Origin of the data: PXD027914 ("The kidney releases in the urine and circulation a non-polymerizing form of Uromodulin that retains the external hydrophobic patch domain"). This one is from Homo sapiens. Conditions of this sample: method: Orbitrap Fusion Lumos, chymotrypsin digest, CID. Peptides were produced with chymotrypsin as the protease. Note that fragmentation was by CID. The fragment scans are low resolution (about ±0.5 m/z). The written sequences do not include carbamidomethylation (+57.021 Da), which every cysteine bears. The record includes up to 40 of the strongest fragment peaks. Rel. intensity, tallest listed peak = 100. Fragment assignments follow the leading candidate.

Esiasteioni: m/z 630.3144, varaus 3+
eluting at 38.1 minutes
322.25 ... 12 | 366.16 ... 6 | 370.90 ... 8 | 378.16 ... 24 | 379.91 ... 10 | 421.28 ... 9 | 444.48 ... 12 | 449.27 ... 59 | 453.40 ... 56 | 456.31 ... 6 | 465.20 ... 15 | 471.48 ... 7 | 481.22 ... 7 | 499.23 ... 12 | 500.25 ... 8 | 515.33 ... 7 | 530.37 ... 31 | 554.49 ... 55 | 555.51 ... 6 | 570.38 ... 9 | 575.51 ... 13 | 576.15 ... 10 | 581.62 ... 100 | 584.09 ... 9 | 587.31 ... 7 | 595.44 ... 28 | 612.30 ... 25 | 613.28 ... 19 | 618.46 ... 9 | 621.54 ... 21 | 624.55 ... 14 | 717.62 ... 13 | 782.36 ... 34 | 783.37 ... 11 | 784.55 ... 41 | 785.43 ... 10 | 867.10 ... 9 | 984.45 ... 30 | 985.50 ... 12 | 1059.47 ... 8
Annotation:
ion	m/z
y7^2+	453.40
y9^2+	554.49
b15^2+	784.55
b8 or y14^2+	782.36
b10	984.45
precursor-H2O^3+	624.55
y13^2+	717.62
b16^3+ or y4-H2O	575.51
y2	322.25
b10 M+1	985.50
y16^2+	867.10
b6	570.38
b4	456.31
Putative peptide: RLGEGGPDSDQAIRDRF
ID confidence: 0.90
Runners-up: none
Error: +1.4 ppm; Intensity explained: 39%; Cleavages seen: 6 of 16; Protein match: Protein FAM234A (FAM234A, Q9H0X4); Organism: Homo sapiens